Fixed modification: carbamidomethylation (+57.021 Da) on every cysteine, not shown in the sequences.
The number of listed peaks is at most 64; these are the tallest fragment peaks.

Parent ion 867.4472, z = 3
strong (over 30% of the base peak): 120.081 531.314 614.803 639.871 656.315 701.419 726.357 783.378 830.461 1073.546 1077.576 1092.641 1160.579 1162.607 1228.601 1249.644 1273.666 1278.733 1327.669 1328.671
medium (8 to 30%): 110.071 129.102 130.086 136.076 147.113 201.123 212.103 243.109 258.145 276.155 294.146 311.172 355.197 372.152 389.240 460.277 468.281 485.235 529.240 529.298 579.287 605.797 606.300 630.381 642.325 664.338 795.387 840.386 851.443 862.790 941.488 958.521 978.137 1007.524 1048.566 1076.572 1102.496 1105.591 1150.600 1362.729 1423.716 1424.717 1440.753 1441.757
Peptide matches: {"LFQEHPIFSEVISDQEAVAAIEK": "99%"}
Chemical formula: C118H182N28O38 | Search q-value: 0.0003 | Protein: L-serine dehydratase/L-threonine deaminase (SDS, P20132) | Location: 235-257 | Precursor neutral mass: 2599.320 Da
Interpreted peaks:
immonium H	110.07
immonium F	120.08
y1-H2O+	129.10
y1-NH3+	130.09
y1+	147.11
int IS	201.12
y2-H2O+	258.15
y2+	276.16
y3+	389.24
y4+	460.28
y5+	531.31
b10-H2O++	605.80
b10-H2O++ isotope	606.30
b10++	614.80
y6+	630.38
b11++	664.34
y7+	701.42
y8+	830.46
y9-NH3+	941.49
y9+	958.52
y10+	1073.55
y11+	1160.58
b10+	1228.60
y12+	1273.67
b11+	1327.67
b11+ isotope	1328.67
b12-NH3+	1423.72
b12-NH3+ isotope	1424.72
b12+	1440.75
b12+ isotope	1441.76

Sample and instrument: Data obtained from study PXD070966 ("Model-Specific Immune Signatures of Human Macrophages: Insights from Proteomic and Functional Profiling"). Origin (species): Homo sapiens. Sample conditions: material: PBMC-derived macrophages; treatment: IFN-gamma; dose: 10 ng/mL; time: 48 h; medium: RPMI-1640 with 5% human serum and M-CSF. Cleavage enzyme: trypsin. MS instrument: Orbitrap Exploris 480 | fragmentation: HCD.